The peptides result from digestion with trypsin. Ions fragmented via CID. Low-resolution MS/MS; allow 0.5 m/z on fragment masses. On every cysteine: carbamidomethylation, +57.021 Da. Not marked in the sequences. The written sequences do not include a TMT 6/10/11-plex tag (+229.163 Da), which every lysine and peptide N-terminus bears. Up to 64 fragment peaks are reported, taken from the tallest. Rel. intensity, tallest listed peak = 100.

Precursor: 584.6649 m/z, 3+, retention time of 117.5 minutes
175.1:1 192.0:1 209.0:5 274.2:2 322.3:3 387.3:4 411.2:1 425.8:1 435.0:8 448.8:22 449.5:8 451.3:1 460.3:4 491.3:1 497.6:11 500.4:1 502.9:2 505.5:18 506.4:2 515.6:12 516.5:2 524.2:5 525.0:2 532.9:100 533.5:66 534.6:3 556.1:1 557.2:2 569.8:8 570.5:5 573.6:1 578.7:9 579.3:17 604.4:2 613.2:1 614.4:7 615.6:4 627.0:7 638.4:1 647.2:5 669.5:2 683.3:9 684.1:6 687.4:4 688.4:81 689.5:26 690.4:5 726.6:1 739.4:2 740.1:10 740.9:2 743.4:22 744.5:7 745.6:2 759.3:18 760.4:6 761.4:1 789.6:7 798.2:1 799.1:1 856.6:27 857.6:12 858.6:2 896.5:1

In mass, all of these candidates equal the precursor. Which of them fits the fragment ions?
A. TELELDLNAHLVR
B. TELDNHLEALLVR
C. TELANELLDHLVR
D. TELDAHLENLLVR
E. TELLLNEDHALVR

Answer: D (TELDAHLENLLVR). Matching b and y ions: 10 for A, 13 for B, 11 for C, 22 for D and 11 for E.

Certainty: very strong
What each peak is: 274.2 -> y2, 387.3 -> y3, 614.4 -> y5, 743.4 -> y6, 856.6 -> y7, 497.6 -> y8++, 532.9 -> y9++, 647.2 -> y11++, 460.3 -> b2, 688.4 -> b4, 759.3 -> b5, 448.8 -> b6++, 505.5 -> b7++, 569.8 -> b8++, 627.0 -> b9++, 683.3 -> b10++, 740.1 -> b11++, 789.6 -> b12++, 578.7 -> parent-H2O+++, 615.6 -> y5 isotope, 689.5 -> b4 isotope, 744.5 -> y6 isotope, 760.4 -> b5 isotope, 857.6 -> y7 isotope